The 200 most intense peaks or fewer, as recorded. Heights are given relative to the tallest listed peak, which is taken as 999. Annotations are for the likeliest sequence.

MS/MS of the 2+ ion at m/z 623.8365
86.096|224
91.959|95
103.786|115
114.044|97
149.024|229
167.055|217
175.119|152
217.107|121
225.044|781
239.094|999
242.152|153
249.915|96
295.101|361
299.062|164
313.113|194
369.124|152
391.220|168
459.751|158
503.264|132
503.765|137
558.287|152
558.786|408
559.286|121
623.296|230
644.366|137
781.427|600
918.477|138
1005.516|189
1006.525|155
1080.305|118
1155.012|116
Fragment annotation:
y1+ +R	175.119
y5+	644.366
y6+ +H	781.427
y6++	391.220
y7+ +H	918.477
y7++	459.751
y8+ +S	1005.516
y8++	503.264
b2+ +IQ	242.152
y9-H2O++	558.287
y9-NH3++	558.786
Imm-L/I	86.096
y8++ 13C	503.765
y9-NH3++ 13C	559.286
y8+ 13C	1006.525
Potential peptides:
1) IQSHHQEVLR [0.99]
Mods: none | Chemical formula: C53H87N19O16 | Theoretical neutral mass: 1245.6578 Da | Explained intensity: 43% | Bonds covered: 5 of 9 | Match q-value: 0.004 | Organism: Helicobacter pylori | Peptide ends: one end was not made by the enzyme | Residues whose order the peaks leave open: I1-Q2, Q6-L9

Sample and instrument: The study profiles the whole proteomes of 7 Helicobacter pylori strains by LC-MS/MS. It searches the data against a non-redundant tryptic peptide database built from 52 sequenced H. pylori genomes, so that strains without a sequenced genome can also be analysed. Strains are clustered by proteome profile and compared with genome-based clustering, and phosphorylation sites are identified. Recorded for this sample: organism: Helicobacter pylori. Proteolysis was carried out with trypsin.